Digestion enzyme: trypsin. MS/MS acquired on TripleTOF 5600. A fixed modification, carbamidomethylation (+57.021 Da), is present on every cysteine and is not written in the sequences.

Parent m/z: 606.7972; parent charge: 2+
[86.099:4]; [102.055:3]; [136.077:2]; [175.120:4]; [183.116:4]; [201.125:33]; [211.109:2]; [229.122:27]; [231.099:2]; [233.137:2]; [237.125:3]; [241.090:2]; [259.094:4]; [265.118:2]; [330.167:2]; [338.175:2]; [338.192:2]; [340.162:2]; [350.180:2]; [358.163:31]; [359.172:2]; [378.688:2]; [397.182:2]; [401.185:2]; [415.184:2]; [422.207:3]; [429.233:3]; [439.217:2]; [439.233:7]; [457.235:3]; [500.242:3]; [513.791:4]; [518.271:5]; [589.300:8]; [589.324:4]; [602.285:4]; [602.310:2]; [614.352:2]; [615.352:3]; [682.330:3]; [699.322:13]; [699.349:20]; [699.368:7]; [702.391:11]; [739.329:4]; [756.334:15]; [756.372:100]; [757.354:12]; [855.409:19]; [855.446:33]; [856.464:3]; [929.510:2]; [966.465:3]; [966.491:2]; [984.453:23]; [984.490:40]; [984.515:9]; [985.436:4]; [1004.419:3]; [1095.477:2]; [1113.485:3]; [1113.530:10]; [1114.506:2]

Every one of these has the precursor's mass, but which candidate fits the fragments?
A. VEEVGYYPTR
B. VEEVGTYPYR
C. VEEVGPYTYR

Answer: C
Number of matched b and y ions: 11 for A, 11 for B and 13 for C.

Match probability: 99%
Explained peaks:
175.12 y1
338.19 y2
439.23 y3
602.29 y4
699.35 y5
350.18 y5++
756.37 y6
378.69 y6++
855.45 y7
984.49 y8
1113.53 y9
229.12 b2
358.16 b3
457.24 b4
422.21 y3-NH3
682.33 y5-NH3
966.47 y8-H2O
211.11 b2-H2O
439.22 b4-H2O
201.13 a2
330.17 a3
231.10 internal EE-CO
237.13 internal YT-CO
259.09 internal EE
265.12 internal YT
415.18 internal EEVG
102.06 immonium E
136.08 immonium Y